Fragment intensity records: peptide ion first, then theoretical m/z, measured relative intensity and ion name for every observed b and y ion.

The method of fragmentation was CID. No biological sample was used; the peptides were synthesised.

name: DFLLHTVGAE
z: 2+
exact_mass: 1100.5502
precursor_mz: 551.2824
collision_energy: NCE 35
mz: [954.5043, 883.4672, 839.4622, 826.4457, 727.3774, 726.3781, 626.3297, 613.2940, 493.7689, 489.2708, 477.7558, 476.2351, 442.2372, 420.2347, 376.1867, 375.1874, 276.1190, 263.1026, 219.0975]
h: [100, 26, 83, 77, 31, 76, 9, 41, 3, 15, 38, 8, 2, 33, 38, 6, 27, 45, 10]
assignment: ["b9", "b8", "y8", "b7", "b6", "y7", "b5", "y6", "y9^2+", "b4", "b9^2+", "y5", "b8^2+", "y8^2+", "b3", "y4", "y3", "b2", "y2"]

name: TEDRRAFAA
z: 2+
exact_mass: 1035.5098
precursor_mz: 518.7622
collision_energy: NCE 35
mz: [535.2987, 502.2256, 474.2383, 468.2383, 438.7198, 403.7170, 365.1855, 346.1245, 329.6670, 231.0975, 161.0921]
h: [2, 3, 6, 1, 6, 72, 2, 100, 3, 1, 1]
assignment: ["y5", "b4", "b8^2+", "y8^2+", "b7^2+", "y7^2+", "b6^2+", "b3", "b5^2+", "b2", "y2"]

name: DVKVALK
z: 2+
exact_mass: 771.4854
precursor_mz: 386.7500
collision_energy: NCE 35
mz: [626.3872, 558.3973, 513.3031, 442.2660, 430.3024, 343.1976, 331.2340, 329.2365, 279.7023, 260.1969, 215.1026, 147.1128]
h: [9, 35, 3, 2, 18, 2, 6, 100, 7, 2, 7, 7]
assignment: ["b6", "y5", "b5", "b4", "y4", "b3", "y3", "y6^2+", "y5^2+", "y2", "b2", "y1"]

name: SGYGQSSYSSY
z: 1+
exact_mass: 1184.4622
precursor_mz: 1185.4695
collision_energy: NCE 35
mz: [1098.4375, 1041.4160, 1004.3956, 917.3635, 878.3527, 830.3315, 821.3312, 693.2726, 667.2682, 606.2406, 580.2361, 519.2086, 493.2041, 356.1452]
h: [8, 67, 85, 82, 82, 100, 10, 31, 41, 8, 38, 5, 33, 5]
assignment: ["y10", "y9", "b10", "b9", "y8", "b8", "y7", "y6", "b7", "y5", "b6", "y4", "b5", "y3"]

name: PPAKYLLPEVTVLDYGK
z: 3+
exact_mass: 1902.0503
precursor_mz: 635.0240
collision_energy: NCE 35
mz: [1120.5885, 1108.6401, 1023.5357, 1009.5717, 903.5060, 894.4931, 854.9796, 850.4689, 795.4247, 783.4763, 768.9373, 755.4136, 711.4238, 694.3770, 670.3923, 654.8817, 617.3399, 605.3475, 595.3086, 560.7979, 557.3082, 554.8237, 505.2895, 482.2245, 447.7502, 440.7682, 398.2160, 394.2449, 392.2418, 367.1976, 335.6998, 298.1579, 266.1499, 204.1343]
h: [28, 5, 9, 6, 27, 33, 4, 2, 62, 85, 37, 6, 5, 31, 8, 17, 10, 13, 46, 100, 3, 30, 17, 16, 3, 4, 2, 11, 16, 31, 1, 1, 2, 2]
assignment: ["y10", "b10", "y9", "b9", "y16^2+", "y8", "y15^2+", "b15^2+", "y7", "b7", "b14^2+", "y13^2+", "b13^2+", "y6", "b6", "b12^2+", "y11^2+", "b11^2+", "y5", "y10^2+", "b5", "b10^2+", "b9^2+", "y4", "y8^2+", "b8^2+", "y7^2+", "b4", "b7^2+", "y3", "b6^2+", "y5^2+", "b3", "y2"]